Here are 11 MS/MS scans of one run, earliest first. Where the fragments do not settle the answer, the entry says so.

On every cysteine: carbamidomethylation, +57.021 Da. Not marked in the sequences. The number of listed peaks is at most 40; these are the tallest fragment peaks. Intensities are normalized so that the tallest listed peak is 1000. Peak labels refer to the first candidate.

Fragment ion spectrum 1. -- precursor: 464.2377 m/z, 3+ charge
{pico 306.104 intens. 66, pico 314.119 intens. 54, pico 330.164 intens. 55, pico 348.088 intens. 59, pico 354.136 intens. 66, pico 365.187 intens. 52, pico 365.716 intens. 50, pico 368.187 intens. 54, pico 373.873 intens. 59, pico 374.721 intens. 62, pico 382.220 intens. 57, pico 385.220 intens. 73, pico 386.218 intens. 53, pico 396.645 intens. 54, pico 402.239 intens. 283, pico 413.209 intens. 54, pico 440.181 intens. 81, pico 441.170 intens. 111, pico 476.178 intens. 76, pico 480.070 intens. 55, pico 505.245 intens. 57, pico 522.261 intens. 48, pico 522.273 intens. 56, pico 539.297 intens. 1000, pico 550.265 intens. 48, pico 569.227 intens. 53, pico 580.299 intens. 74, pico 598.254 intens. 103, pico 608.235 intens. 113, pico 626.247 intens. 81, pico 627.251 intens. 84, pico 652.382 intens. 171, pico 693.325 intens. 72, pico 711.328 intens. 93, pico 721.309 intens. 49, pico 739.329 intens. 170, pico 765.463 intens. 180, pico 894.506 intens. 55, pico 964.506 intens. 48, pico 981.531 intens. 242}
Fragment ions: 402.239 -> y3, 539.297 -> y4, 652.382 -> y5, 354.136 -> b3, 739.329 -> b7, 385.220 -> y3-NH3, 522.273 -> y4-NH3, 721.309 -> b7-H2O, 550.265 -> b10-H2O^2, 711.328 -> a7, 365.187 -> internal HQV
Top hit: HTDKADALHQVR
Estimated probability: 0.80

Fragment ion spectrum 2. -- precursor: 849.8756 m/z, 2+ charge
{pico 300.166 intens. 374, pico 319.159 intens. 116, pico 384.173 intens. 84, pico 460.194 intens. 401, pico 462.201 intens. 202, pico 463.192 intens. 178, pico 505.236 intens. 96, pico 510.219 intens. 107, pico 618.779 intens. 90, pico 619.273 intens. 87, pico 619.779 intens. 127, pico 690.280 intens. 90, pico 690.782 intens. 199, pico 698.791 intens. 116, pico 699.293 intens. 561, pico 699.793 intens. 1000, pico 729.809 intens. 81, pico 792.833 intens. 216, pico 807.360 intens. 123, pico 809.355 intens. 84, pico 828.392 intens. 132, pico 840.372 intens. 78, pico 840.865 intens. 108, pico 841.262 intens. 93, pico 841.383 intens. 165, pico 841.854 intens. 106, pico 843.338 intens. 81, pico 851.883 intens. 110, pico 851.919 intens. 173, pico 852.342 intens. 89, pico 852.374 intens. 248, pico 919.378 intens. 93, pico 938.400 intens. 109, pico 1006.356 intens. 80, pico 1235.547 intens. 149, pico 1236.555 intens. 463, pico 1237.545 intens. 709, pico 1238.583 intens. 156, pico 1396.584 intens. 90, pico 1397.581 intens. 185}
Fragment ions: none
Top hit: no reliable match

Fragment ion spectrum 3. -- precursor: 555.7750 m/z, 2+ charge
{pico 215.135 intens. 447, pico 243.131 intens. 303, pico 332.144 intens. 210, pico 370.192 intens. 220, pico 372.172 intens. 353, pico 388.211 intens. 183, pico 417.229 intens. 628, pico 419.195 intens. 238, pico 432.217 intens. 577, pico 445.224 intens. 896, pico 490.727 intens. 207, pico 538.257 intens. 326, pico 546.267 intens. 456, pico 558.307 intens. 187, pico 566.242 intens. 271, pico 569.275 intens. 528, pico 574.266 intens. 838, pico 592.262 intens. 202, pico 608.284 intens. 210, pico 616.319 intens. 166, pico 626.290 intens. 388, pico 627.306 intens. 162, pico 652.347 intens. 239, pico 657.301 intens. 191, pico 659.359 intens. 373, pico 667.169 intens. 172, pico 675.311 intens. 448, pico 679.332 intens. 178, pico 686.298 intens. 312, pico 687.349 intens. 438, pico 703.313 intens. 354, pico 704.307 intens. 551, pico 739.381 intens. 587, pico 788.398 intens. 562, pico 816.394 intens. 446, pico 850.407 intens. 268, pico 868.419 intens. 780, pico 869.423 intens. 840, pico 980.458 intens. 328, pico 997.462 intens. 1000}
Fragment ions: none
Top hit: unassigned

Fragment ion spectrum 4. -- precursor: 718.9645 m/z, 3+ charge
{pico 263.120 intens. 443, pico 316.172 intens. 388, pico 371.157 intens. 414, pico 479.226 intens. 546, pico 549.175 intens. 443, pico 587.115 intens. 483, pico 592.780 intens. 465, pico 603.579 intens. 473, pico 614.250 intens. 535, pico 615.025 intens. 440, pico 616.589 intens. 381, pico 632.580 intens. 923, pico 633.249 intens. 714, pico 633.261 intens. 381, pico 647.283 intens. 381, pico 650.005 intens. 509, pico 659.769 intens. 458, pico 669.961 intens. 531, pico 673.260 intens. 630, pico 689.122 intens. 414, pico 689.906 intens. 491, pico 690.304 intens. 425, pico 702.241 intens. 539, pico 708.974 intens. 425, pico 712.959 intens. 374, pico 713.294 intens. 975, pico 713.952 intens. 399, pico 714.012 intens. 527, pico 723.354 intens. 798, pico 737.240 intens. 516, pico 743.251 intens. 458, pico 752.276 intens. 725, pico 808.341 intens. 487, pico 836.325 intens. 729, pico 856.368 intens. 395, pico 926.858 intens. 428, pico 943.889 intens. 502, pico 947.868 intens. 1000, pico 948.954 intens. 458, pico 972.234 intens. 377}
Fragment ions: 947.868 -> y15^2, 808.341 -> b13^2, 712.959 -> p-H2O^3, 713.294 -> p-NH3^3
Top hit: FLSHSTEHQCMQEFMDK
Estimated probability: 0.50
Not ruled out: GSSSGGGYSSGSGSYGSGGRGSGSR, probability 0.10

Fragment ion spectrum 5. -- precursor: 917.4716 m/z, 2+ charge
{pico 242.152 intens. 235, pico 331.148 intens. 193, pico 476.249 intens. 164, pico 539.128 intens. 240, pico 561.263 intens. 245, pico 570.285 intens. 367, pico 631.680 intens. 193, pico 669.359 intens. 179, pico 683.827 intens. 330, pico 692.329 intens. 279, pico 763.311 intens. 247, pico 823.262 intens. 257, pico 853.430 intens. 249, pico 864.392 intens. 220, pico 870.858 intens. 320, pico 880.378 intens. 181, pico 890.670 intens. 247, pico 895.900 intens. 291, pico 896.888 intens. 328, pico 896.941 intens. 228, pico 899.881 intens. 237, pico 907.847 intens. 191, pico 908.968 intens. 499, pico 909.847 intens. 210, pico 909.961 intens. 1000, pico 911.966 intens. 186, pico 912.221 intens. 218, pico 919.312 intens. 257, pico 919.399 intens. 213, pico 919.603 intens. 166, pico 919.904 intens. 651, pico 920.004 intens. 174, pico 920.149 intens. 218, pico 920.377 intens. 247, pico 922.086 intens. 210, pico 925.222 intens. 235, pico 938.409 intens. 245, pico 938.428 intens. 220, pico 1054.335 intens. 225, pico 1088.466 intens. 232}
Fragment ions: none
Top hit: unidentified

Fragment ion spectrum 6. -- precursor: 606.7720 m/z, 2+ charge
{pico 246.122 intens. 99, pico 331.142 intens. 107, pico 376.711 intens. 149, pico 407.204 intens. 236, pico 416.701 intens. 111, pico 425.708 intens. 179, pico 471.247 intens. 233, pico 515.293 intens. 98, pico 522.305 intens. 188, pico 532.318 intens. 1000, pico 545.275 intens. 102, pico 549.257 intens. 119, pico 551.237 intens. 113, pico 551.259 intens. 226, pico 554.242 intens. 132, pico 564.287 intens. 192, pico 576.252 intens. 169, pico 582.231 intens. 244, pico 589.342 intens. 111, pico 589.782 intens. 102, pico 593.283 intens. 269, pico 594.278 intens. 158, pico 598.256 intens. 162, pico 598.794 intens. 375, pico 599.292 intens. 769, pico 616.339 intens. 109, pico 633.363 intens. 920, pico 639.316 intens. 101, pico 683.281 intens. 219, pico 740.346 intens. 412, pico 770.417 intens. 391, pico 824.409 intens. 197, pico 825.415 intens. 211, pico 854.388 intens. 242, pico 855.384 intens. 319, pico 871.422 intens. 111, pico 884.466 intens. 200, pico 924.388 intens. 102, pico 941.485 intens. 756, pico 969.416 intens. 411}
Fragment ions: 407.204 -> y3, 593.283 -> y4, 740.346 -> y5, 854.388 -> y6, 969.416 -> y7, 549.257 -> y8^2, 576.252 -> y4-NH3, 598.256 -> p-NH3^2
Top hit: DKDNFWMTR
Estimated probability: 0.98
Elemental formula: C53H77N15O16S; Backbone bonds with an ion: 6 of 8

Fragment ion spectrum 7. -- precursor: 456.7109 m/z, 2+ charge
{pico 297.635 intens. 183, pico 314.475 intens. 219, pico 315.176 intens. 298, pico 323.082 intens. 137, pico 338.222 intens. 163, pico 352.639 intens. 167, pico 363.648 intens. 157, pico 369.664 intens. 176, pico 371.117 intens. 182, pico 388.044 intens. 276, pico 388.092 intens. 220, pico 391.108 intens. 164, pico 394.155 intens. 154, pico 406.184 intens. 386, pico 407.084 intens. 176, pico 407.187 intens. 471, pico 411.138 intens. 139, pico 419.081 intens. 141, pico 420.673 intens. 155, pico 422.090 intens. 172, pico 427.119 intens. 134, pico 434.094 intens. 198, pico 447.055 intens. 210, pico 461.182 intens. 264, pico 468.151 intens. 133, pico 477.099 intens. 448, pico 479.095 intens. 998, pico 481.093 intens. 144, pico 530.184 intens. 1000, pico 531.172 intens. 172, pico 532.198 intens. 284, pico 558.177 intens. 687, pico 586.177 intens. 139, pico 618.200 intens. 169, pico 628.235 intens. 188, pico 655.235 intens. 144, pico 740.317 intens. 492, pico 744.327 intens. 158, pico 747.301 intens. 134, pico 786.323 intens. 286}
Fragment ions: 744.327 -> y6
Top hit: APEPCNPK
Estimated probability: 0.45

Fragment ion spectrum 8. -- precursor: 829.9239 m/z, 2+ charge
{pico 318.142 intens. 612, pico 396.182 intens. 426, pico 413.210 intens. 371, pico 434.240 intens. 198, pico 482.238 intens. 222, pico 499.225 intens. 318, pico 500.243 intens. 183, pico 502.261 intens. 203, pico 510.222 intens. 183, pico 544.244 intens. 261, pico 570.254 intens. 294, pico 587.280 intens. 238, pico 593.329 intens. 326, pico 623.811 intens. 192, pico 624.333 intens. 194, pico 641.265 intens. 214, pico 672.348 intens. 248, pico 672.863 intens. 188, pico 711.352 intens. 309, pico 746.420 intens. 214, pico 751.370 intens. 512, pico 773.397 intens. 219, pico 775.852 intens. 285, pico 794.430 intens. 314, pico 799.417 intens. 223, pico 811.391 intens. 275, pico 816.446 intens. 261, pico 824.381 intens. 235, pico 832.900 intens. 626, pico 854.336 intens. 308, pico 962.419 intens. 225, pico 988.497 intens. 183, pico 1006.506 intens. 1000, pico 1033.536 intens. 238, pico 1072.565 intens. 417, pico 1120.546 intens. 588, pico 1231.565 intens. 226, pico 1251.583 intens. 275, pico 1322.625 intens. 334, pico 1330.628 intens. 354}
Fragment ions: 746.420 -> y7, 1072.565 -> y10, 672.863 -> y13^2, 500.243 -> b5, 587.280 -> b6, 482.238 -> b5-H2O, 570.254 -> b6-NH3
Top hit: NTVANSPQTLLAGMNK
Estimated probability: 0.55

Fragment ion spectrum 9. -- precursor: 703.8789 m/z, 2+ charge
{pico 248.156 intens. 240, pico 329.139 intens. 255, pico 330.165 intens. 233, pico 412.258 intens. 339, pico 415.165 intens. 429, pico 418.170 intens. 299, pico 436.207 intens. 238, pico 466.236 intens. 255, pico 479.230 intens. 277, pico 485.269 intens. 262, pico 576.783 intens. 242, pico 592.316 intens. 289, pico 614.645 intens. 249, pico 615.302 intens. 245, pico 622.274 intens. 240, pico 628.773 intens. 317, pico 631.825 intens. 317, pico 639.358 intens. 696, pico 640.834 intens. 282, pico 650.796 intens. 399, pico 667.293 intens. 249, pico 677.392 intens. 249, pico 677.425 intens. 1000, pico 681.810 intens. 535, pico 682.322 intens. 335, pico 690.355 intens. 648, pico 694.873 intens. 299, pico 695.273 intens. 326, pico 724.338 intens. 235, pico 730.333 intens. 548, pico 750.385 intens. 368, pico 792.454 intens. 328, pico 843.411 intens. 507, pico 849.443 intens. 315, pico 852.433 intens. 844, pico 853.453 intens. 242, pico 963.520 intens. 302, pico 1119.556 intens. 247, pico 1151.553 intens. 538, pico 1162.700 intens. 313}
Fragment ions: 677.425 -> y5, 792.454 -> y6, 639.358 -> y10^2, 615.302 -> b5, 730.333 -> b6, 843.411 -> b7, 1119.556 -> b9, 694.873 -> p-H2O^2, 330.165 -> internal DLT
Top hit: ERDLTDIYLLR
Estimated probability: 0.75

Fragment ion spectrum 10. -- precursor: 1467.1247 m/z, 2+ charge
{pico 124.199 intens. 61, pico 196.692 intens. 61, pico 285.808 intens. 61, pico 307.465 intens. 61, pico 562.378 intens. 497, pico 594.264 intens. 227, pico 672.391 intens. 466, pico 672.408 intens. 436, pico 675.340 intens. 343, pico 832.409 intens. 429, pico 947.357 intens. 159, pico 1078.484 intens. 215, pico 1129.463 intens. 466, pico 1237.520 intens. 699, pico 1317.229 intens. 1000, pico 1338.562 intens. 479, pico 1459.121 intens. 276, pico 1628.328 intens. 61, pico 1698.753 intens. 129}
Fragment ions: none
Top hit: no confident match

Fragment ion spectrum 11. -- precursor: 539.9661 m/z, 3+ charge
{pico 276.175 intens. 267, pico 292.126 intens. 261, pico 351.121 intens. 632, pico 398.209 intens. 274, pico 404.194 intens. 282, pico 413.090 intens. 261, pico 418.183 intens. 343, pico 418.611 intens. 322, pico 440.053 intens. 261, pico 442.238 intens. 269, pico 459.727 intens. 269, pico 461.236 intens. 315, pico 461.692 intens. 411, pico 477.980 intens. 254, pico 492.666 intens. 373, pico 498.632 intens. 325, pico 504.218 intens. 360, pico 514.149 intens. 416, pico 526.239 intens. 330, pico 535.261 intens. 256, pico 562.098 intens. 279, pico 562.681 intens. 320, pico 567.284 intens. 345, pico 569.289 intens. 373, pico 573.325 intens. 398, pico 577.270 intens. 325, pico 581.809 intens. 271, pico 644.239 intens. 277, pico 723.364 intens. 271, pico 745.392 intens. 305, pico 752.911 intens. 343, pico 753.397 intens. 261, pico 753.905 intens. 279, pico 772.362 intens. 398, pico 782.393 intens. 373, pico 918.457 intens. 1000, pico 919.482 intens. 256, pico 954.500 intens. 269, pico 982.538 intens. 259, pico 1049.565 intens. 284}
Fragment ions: none
Top hit: no reliable match

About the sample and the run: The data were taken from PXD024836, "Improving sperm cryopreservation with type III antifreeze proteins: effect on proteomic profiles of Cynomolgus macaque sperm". Sample conditions: organism: Macaca fascicularis; material: sperm. Digestion: trypsin. The spectra were recorded on timsTOF Pro.